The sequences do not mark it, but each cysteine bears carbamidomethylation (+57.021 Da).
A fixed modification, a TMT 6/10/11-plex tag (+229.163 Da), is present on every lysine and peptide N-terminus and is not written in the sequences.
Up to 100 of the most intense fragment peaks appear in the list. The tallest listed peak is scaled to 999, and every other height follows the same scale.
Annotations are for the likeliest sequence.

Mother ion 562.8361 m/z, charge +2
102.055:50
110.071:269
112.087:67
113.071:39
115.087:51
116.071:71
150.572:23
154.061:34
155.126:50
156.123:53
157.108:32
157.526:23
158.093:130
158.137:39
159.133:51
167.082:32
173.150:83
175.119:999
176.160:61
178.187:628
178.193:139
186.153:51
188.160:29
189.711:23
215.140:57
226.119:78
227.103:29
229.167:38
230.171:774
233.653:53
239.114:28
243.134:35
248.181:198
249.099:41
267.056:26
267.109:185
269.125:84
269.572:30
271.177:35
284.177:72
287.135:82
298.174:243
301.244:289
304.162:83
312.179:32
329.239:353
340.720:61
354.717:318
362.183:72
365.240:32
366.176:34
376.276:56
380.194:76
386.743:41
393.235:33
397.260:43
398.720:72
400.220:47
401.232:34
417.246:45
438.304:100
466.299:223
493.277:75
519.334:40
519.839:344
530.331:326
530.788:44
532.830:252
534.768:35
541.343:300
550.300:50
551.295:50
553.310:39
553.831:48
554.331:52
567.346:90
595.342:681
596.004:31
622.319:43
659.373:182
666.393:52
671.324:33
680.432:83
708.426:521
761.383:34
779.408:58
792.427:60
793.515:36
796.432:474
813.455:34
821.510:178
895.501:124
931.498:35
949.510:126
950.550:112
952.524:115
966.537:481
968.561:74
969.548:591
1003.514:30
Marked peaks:
- 175.119: y1
- 304.162: y2
- 417.246: y3
- 530.331: y4
- 659.373: y5
- 796.432: y6
- 398.720: y6^2
- 329.239: b1
- 466.299: b2
- 595.342: b3
- 708.426: b4
- 354.717: b4^2
- 821.510: b5
- 950.550: b6
- 157.108: y1-H2O
- 158.093: y1-NH3
- 287.135: y2-NH3
- 400.220: y3-NH3
- 779.408: y6-NH3
- 301.244: a1
- 438.304: a2
- 567.346: a3
- 680.432: a4
- 793.515: a5
- 553.831: prec-H2O^2
- 215.140: internal EL-CO
- 239.114: internal HE-CO
- 243.134: internal EL
- 249.099: internal HE-H2O
- 267.109: internal HE
- 362.183: internal HEL-H2O
- 380.194: internal HEL
- 493.277: internal HELI
- 102.055: immonium E
- 110.071: immonium H
- 112.087: immonium R-NH3
- 230.171: cleaved tag
- 554.331: prec-H2O^2 isotope
Suggested sequence: VHELIER
Match confidence: very high, 99%
Mods: only the fixed ones | Formula: C47[13C]4H86N13[15N]O14 | Calculated monoisotopic mass: 1123.6552 Da | Precursor error: +2.1 ppm | Share of listed intensity explained: 56% | Bonds covered: 6 of 6 | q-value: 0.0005 | Source protein: Apolipoprotein B-100 (APOB, P04114) | Position in protein: 2341-2347 | Organism: Homo sapiens | Measured neutral mass: 1123.658 Da

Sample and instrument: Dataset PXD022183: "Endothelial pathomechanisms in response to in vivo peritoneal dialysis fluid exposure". This sample is of Homo sapiens origin. Digested with trypsin. Which instrument and fragmentation? Q Exactive and HCD.